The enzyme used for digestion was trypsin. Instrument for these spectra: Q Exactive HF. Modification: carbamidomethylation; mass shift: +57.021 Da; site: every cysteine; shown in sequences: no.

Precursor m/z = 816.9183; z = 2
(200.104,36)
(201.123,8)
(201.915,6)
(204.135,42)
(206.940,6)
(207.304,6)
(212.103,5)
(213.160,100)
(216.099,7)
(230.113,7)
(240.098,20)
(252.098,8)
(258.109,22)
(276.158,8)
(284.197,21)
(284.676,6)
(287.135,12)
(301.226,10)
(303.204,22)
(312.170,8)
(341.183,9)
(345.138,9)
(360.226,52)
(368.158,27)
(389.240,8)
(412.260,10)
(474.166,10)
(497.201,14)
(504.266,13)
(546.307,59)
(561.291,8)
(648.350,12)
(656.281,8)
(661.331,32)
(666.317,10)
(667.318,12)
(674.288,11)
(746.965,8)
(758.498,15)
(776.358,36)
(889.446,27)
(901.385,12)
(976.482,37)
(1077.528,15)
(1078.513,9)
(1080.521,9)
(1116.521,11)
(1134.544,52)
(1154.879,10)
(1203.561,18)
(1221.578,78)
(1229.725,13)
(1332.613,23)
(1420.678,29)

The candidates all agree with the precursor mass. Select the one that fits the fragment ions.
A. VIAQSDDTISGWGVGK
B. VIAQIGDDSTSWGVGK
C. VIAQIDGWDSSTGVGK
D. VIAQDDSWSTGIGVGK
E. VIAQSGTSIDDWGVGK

Answer: E
How many b and y ions does each candidate match? 10 for A, 9 for B, 8 for C, 8 for D and 15 for E.

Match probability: 99%
Fragment annotation: int AQ at 200.104, int SI at 201.123, y2 at 204.135, b2 at 213.160, int QS at 216.099, b3 at 284.197, int AQS at 287.135, y3 at 303.204, y4 at 360.226, b4 at 412.260, int DDWG at 474.166, y5 at 546.307, y6 at 661.331, y13-H2O^2+ at 666.317, y7 at 776.358, y8 at 889.446, y9 at 976.482, y10 at 1077.528, y11-H2O at 1116.521, y11 at 1134.544, y12-H2O at 1203.561, y12 at 1221.578, y13-NH3 at 1332.613, y14 at 1420.678